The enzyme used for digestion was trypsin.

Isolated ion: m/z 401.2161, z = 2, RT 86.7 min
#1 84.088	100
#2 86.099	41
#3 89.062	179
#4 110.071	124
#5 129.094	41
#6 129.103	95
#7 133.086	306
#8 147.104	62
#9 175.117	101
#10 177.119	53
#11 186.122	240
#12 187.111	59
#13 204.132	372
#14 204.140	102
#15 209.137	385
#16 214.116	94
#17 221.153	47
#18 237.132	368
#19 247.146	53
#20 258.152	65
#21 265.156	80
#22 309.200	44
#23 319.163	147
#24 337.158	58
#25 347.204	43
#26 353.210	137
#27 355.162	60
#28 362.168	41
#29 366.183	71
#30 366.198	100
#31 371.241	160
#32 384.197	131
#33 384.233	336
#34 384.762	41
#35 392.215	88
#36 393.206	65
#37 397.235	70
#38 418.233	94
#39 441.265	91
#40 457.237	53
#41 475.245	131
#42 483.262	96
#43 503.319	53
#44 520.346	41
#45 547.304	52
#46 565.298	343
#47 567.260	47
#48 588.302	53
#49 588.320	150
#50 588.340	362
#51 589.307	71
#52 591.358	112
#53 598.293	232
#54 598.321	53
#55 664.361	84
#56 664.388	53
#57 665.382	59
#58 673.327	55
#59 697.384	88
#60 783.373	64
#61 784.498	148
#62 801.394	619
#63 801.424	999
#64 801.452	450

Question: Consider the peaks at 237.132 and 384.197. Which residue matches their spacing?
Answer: Gap: 147.065 | Match: phenylalanine (F) | Residue mass: 147.068

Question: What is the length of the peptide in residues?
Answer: 7 residues long.

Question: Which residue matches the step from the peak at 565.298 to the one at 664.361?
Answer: A difference of 99.063 is observed; it matches valine (V), residue mass 99.068.

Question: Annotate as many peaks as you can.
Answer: 204.13 -> y2+ +GK; 319.16 -> y3+ +D; 418.23 -> y4+ +V; 565.30 -> y5+ +F; 664.36 -> y6+ +V; 237.13 -> b2+ +HV; 384.20 -> b3+ +F; 483.26 -> b4+ +V; 598.29 -> b5+ +D; 129.10 -> y1-H2O+; 186.12 -> y2-H2O+; 187.11 -> y2-NH3+; 366.20 -> b3-H2O+; 209.14 -> a2+; 392.22 -> precursor-H2O++; 362.17 -> int. FVD; 110.07 -> H immonium

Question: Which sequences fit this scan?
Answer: HVFVDGK (good, 90%)

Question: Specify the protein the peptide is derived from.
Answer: Urease subunit beta (ureB, P69996, Helicobacter pylori), residues 544 to 550.